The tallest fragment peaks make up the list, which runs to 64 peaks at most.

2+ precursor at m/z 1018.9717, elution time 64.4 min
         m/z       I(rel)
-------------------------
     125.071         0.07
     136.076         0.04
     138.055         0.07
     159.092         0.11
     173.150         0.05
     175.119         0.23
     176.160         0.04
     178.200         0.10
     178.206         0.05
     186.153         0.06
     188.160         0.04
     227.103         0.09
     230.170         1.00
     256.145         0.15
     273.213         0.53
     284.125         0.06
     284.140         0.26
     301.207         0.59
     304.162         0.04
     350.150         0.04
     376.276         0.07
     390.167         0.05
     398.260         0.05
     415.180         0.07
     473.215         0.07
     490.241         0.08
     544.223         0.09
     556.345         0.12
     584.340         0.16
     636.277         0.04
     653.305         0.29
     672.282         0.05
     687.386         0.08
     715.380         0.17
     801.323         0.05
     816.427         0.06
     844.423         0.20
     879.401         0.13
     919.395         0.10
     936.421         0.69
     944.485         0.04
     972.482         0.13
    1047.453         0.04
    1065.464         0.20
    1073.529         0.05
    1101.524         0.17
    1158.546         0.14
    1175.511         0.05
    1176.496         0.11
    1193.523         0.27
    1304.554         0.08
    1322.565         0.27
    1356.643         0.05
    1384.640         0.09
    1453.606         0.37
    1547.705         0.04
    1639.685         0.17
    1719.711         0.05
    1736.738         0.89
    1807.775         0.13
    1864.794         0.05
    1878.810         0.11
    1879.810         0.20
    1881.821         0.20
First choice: (tmt)-APWMEQEGPEYWER (high)
Chemical formula: C90[13C]4H130N21[15N]O27S; Mass error: -0.6 ppm; Intensity explained: 88%; Bonds covered: 12 of 13; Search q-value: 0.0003; Observed mass: 2035.929 Da; Residues whose order the peaks leave open: P9-E10
Identified fragments: 136.076 = imm Y, 159.092 = imm W, 175.119 = y1, 227.103 = int(PE), 230.170 = whole tag, 256.145 = int(PW-28), 273.213 = a1, 284.125 = int(EGP), 284.140 = int(PW), 301.207 = b1, 304.162 = y2, 350.150 = int(YW), 390.167 = int(PEY), 398.260 = b2, 415.180 = int(PWM), 473.215 = y3-17, 490.241 = y3, 544.223 = int(PWME), 556.345 = a3, 584.340 = b3, 636.277 = y4-17, 653.305 = y4, 672.282 = int(PWMEQ), 687.386 = a4, 715.380 = b4, 801.323 = int(PWMEQE), 816.427 = a5, 844.423 = b5, 879.401 = y6, 919.395 = y7-17, 936.421 = y7, 944.485 = a6, 972.482 = b6, 1047.453 = y8-18, 1065.464 = y8, 1073.529 = a7, 1101.524 = b7, 1158.546 = b8, 1175.511 = y9-18, 1176.496 = y9-17, 1193.523 = y9, 1304.554 = y10-18, 1322.565 = y10, 1356.643 = a10, 1384.640 = b10, 1453.606 = y11, 1547.705 = b11, 1639.685 = y12, 1719.711 = y13-17, 1736.738 = y13

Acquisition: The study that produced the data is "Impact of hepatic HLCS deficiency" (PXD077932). The sample originates from Mus musculus. Sample details: run type: fraction series; material: liver; genotype: Hlcs floxed; time: 24 h fasted; tmt mix: eGFP-injected control and iCre-injected Hlcs liver knockout; fraction: 15. The proteins were cleaved with trypsin. The measurements used Orbitrap Fusion Lumos as the mass spectrometer and HCD for fragmentation.